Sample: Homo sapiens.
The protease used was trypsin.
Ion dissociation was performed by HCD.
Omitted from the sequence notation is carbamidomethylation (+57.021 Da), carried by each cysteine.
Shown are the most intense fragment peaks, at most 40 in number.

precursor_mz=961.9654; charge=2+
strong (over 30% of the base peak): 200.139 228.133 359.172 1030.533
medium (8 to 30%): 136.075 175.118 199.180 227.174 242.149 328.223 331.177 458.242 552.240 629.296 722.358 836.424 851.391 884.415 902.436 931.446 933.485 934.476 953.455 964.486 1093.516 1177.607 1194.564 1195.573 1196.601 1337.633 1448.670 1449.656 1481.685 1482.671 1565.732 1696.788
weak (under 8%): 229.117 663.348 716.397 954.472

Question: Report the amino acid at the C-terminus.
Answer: That is lysine (K).

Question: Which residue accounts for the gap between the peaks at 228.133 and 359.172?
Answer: The step is 131.039; methionine (M) has residue mass 131.040 and matches it.

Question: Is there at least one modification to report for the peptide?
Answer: No, none.

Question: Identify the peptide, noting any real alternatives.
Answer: NLMVQCFPPHYEIFK
ID confidence: 0.99

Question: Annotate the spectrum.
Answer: {"immonium Y": 136.075, "a2": 200.139, "b2": 228.133, "a3": 331.177, "b3": 359.172, "b4": 458.242, "y6": 836.424, "y7": 933.485, "precursor-17(2+)": 953.455, "y8": 1030.533, "y9": 1177.607, "y10": 1337.633, "y11-17": 1448.670}
Apparently also in the isolation window: IITLDTATEIEGLSTGCK, charge 2, m/z 961.50; its peaks: b2 227.174, b3 328.223, y5 552.240, y8 851.391, y10 1093.516, y11 1194.564, y14 1481.685